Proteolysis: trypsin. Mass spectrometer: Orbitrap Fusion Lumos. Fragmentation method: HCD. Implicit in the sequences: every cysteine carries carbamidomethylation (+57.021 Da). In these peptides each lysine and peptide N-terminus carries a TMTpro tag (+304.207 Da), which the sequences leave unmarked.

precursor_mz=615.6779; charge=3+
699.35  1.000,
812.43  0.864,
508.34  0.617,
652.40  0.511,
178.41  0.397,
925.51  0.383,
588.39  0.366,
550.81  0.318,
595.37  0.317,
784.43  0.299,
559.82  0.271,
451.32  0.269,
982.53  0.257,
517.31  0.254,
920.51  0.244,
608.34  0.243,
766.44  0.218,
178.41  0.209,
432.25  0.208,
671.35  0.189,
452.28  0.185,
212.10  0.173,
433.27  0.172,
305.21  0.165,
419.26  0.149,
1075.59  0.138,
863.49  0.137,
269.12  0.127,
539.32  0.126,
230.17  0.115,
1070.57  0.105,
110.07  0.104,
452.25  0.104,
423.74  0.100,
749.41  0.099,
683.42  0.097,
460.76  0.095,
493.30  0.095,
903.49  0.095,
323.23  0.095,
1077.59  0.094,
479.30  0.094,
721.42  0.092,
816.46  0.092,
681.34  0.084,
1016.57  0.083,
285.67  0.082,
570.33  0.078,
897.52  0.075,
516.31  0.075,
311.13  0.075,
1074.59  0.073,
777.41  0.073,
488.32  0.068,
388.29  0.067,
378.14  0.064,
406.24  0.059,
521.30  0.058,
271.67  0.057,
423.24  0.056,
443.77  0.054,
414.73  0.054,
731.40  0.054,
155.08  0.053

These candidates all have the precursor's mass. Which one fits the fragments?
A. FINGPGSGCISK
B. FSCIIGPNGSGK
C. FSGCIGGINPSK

Candidate B, FSCIIGPNGSGK. Matched fragment ions of the b and y series: 3 for A, 15 for B and 3 for C.

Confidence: 0.99
Labelled peaks: 699.35 b3; 812.43 b4; 508.34 y2; 652.40 y4; 925.51 b5; 595.37 y3; 784.43 a4; 451.32 y1; 982.53 b6; 920.51 y7; 766.44 y5; 432.25 y6++; 671.35 a3; 452.28 b1; 212.10 internal PN; 305.21 cleaved tag; 863.49 y6; 269.12 internal GPN; 539.32 b2; 452.25 y7-NH3++; 423.74 y6-NH3++; 749.41 y5-NH3; 460.76 y7++; 903.49 y7-NH3; 681.34 b3-H2O; 1016.57 y8-NH3; 897.52 a5; 521.30 b2-H2O; 423.24 y6-H2O++; 155.08 internal GP